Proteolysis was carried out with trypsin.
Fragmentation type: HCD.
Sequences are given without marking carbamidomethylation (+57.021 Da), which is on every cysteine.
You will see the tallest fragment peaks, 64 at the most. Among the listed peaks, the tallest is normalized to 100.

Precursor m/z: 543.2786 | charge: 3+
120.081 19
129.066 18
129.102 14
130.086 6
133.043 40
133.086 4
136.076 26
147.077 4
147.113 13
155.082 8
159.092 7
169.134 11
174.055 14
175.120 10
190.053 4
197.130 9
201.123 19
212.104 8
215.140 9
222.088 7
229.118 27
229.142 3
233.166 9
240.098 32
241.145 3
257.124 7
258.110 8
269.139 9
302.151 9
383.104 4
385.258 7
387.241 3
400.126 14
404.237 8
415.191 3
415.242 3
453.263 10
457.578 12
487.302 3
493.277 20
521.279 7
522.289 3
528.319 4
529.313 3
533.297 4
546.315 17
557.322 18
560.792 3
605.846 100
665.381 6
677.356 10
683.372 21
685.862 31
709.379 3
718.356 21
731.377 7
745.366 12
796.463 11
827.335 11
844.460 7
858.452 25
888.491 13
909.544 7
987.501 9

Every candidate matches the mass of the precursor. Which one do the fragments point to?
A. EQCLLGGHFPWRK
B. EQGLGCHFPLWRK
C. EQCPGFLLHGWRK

Pick C, EQCPGFLLHGWRK. In terms of matched b and y ions, the counts are 4 for A, 3 for B and 9 for C.

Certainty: 0.99
Assignments:
120.081: immonium F
129.102: y1-H2O
130.086: y1-NH3
133.043: immonium C(cam)
147.113: y1
159.092: immonium W
240.098: b2-H2O
258.110: b2
302.151: int. PGF
400.126: b3-H2O
404.237: y10^3
457.578: y11^3
528.319: int. PGFLL
546.315: y4
557.322: y9^2
605.846: y10^2
665.381: int. PGFLLH
677.356: y11-NH3^2
683.372: y5
685.862: y11^2
796.463: y6
909.544: y7